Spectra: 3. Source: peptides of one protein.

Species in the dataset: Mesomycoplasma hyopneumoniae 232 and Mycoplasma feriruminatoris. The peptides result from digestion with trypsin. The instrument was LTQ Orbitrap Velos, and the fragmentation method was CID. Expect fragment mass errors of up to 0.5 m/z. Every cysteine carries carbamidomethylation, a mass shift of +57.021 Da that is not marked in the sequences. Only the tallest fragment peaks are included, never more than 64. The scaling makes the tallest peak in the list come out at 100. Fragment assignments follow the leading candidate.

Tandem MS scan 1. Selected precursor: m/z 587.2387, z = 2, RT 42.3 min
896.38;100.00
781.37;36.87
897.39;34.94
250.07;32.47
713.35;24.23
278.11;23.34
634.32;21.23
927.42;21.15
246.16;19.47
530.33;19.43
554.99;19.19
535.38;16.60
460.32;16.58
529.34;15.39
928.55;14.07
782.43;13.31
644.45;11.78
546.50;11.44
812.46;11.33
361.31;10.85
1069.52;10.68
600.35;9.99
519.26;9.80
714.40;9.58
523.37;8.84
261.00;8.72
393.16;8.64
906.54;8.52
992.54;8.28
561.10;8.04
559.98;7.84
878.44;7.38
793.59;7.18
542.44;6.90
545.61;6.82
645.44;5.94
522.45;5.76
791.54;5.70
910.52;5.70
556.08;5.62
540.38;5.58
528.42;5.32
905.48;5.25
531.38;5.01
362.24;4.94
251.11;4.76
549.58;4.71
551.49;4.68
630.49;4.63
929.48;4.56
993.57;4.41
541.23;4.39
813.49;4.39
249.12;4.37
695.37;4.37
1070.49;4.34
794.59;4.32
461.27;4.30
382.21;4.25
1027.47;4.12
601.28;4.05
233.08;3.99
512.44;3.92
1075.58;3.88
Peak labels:
ion	m/z
y4	519.26
y5	634.32
y6	781.37
y7	896.38
y8^2	530.33
b2	278.11
b3	393.16
b8	1027.47
y7-H2O	878.44
b2-NH3	261.00
a2	250.07
y6 iso1	782.43
y7 iso1	897.39
Best hit: NYDFDDQEK [near certain]

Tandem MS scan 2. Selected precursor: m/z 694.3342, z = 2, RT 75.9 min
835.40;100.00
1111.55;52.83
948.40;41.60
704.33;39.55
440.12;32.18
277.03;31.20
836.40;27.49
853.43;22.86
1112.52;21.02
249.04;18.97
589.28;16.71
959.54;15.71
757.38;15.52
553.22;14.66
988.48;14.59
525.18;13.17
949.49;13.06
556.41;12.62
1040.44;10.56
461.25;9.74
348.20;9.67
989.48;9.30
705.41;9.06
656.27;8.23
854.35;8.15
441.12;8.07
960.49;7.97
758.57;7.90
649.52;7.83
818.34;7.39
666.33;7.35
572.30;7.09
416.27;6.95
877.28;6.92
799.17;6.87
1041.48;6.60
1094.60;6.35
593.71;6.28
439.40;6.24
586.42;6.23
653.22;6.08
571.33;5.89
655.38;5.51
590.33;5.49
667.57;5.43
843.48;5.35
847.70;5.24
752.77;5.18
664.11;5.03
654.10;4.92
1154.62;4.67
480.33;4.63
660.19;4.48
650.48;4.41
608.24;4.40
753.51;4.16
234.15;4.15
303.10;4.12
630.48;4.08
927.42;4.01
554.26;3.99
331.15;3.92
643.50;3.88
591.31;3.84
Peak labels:
ion	m/z
y2	234.15
y3	348.20
y4	461.25
y5	589.28
y6	704.33
y7	835.40
y8	948.40
y9	1111.55
y9^2	556.41
b2	277.03
b3	440.12
b4	553.22
b6	799.17
b7	927.42
b8	1040.44
b9	1154.62
y3-NH3	331.15
y5-H2O	571.33
y5-NH3	572.30
y7-NH3	818.34
b5-H2O	666.33
a2	249.04
a4	525.18
a5	656.27
b3 iso1	441.12
b4 iso1	554.26
y5 iso1	590.33
y6 iso1	705.41
y7 iso1	836.40
y8 iso1	949.49
b8 iso1	1041.48
y9 iso1	1112.52
Best hit: FEYLMDQLNSK [near certain]

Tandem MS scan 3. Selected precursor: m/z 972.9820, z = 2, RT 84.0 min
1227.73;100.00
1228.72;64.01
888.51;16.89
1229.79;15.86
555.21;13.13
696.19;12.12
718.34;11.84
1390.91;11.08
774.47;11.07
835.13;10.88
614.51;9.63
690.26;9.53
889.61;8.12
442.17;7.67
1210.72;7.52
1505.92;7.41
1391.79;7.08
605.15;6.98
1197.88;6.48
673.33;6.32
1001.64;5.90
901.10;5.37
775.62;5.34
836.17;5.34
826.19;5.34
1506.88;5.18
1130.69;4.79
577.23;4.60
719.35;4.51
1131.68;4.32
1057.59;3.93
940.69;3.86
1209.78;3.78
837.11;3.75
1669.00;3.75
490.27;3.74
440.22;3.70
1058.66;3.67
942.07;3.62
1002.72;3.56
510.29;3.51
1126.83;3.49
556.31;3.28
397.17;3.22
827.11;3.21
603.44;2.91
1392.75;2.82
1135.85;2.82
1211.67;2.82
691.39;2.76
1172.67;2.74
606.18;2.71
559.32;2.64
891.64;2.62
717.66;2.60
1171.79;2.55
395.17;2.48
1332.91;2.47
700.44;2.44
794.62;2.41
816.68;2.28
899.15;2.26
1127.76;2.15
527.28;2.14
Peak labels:
ion	m/z
y4	490.27
y5	603.44
y7	774.47
y8	888.51
y9	1001.64
y10	1130.69
y11	1227.73
y11^2	614.51
y12	1390.91
y12^2	696.19
y13	1505.92
y14^2	835.13
y15^2	891.64
b3	440.22
b4	555.21
b5	718.34
b8	1057.59
y11-H2O	1209.78
a4	527.28
a5	690.26
b4 iso1	556.31
b5 iso1	719.35
y7 iso1	775.62
y8 iso1	889.61
y9 iso1	1002.72
y10 iso1	1131.68
y11 iso1	1228.72
y12 iso1	1391.79
y13 iso1	1506.88
Best hit: YIYDYPELNGNIETLK [near certain]

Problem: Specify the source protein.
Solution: Uncharacterized protein (mhp461, Q600J4, Mesomycoplasma hyopneumoniae).

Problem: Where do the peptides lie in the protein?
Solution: FEYLMDQLNSK (125-135), NYDFDDQEK (600-608), YIYDYPELNGNIETLK (656-671).

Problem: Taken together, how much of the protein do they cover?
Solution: Coverage: 36 of 693 residues, 5%.